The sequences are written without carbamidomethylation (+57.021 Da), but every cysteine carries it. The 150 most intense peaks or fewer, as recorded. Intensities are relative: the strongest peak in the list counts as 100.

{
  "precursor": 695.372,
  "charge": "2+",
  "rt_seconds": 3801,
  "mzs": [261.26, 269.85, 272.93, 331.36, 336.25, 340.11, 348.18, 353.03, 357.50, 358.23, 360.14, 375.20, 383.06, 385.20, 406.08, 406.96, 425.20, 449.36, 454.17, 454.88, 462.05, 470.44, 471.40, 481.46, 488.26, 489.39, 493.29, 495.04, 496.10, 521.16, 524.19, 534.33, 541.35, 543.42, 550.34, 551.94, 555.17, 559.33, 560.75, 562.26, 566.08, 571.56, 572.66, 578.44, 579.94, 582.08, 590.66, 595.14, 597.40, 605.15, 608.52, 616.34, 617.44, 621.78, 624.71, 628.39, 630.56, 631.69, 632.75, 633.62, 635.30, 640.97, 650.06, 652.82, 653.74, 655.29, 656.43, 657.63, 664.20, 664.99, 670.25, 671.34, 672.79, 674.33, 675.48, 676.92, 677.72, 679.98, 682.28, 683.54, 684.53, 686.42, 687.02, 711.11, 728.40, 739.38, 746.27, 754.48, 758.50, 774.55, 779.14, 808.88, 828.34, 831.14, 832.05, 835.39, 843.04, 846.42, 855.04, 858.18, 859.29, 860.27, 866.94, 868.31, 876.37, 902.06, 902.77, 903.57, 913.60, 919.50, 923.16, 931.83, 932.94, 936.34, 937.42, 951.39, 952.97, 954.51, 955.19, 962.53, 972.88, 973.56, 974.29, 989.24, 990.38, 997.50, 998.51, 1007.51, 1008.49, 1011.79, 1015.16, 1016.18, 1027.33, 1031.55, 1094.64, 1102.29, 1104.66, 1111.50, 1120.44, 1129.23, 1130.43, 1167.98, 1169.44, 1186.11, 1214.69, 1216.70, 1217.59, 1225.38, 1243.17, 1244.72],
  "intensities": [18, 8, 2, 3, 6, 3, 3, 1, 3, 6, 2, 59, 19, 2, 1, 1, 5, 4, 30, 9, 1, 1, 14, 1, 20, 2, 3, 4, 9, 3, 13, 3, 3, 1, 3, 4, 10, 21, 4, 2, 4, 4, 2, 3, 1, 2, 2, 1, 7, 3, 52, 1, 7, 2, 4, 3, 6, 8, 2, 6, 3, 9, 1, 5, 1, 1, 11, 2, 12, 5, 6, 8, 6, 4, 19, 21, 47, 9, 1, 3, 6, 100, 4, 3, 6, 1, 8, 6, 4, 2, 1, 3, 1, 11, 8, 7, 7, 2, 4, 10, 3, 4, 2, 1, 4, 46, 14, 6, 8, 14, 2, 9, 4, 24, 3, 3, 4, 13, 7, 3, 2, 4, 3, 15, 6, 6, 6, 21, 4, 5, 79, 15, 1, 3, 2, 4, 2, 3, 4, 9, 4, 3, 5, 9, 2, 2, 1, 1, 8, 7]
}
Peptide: [Carbamyl]-LLLATM[Oxidation]EALNGGK - 0.90
Modified residues: carbamylation on the N-terminus and oxidation on M6; Elemental formula: C59H104N16O20S; Explained intensity: 36%; Backbone bonds with an ion: 8 of 12; Source protein: Aldehyde dehydrogenase 1A1 (Aldh1a1, P24549); Location: 101-113; Organism: Mus musculus; Measured neutral mass: 1388.729 Da; Residues the ladder does not order: L1-L2, M6-E7, G11-K13
Peak annotations: 261.26 [y3]; 375.20 [y4]; 383.06 [b3]; 454.17 [b4]; 488.26 [y5]; 489.39 [y5 isotope]; 555.17 [b5]; 559.33 [y6]; 608.52 [y12-H2O++]; 670.25 [y7-H2O]; 686.42 [precursor-H2O++]; 831.14 [b7]; 832.05 [b7 isotope]; 835.39 [y8]; 936.34 [y9]; 937.42 [y9 isotope]; 997.50 [b9-H2O]; 1007.51 [y10]; 1008.49 [y10 isotope]; 1111.50 [b10-H2O]; 1120.44 [y11]

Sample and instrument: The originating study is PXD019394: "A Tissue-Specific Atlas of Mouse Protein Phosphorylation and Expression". Sample: Mus musculus. Conditions of this sample: run type: fraction series; material: testis; extract: phosphopeptides, SCX-IMAC enrichment; fraction: 2. Digested with trypsin. Instrument: LTQ Orbitrap; fragmentation: CID. Fragment tolerance: 0.5 m/z.